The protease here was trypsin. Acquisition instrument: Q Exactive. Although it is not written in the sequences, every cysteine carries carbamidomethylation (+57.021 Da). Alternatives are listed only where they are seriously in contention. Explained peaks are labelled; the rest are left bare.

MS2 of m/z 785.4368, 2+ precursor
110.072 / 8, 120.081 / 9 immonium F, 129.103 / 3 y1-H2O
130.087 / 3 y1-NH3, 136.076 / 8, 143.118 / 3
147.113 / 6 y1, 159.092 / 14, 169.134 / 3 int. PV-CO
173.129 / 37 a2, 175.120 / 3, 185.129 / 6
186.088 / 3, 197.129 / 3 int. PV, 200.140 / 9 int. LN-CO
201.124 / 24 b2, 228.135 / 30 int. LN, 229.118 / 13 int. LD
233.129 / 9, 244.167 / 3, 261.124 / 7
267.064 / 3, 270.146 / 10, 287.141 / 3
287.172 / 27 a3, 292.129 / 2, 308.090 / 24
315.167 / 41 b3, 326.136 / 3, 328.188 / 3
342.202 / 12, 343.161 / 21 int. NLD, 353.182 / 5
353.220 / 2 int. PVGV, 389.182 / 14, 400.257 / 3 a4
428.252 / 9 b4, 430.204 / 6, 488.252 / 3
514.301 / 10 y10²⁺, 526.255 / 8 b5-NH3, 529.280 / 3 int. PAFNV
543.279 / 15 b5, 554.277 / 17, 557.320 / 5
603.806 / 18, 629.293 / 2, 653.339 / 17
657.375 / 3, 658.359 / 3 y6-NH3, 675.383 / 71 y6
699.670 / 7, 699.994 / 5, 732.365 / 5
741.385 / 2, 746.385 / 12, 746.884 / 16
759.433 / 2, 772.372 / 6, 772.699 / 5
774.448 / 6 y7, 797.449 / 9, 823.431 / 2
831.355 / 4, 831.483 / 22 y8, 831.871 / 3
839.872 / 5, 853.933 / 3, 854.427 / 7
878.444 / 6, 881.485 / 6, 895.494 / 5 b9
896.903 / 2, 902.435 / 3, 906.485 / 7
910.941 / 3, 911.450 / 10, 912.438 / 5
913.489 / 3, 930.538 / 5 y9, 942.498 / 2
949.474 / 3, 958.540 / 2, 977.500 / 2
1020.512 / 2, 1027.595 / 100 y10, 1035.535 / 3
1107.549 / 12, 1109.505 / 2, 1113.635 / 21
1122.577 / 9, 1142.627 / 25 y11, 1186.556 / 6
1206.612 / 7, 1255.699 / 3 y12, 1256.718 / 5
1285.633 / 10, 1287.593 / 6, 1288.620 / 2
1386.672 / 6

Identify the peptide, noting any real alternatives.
{"SLNLDPVGVPAFNVK": "99%"}

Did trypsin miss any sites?
Missed sites: 0.

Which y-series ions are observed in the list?
y1, y6, y7, y8, y9, y10, y11 and y12.

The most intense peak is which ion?
m/z: 1027.595 | Ion: y10 | Description: the last 10 residues (PVGVPAFNVK), charge 1+